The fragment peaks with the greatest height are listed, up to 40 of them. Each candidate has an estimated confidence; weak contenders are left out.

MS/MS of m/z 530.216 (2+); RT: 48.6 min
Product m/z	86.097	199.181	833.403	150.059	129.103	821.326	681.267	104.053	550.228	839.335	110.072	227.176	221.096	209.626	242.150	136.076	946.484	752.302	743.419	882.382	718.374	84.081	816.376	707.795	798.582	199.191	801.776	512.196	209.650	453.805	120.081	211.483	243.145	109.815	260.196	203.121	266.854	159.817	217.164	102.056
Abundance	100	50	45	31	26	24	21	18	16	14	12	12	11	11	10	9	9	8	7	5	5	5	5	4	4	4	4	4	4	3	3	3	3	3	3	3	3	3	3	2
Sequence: RYDDMASAM
Posterior probability: 0.99
Monoisotopic mass: 1058.4161 Da
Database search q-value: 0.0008
Protein: 14-3-3 protein eta (YWHAH, Q04917)
Protein positions: 19-27
Measured neutral mass: 1058.417 Da
Assigned peaks: y1 (150.059), y2 (221.096), b4 (550.228), b5 (681.267), b6 (752.302), b7 (839.335), b7-H2O (821.326), Imm-M (104.053), Imm-Y (136.076)

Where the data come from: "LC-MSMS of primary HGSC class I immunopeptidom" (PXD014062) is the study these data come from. Sampled organism(s): Homo sapiens. Sample conditions: material: ovarian tumor tissue; clinical group: high-grade serous ovarian carcinoma; extract: MHC class I immunoprecipitated peptides (W6/32). The peptides were not produced by a protease digestion step. Instrument: Q Exactive HF.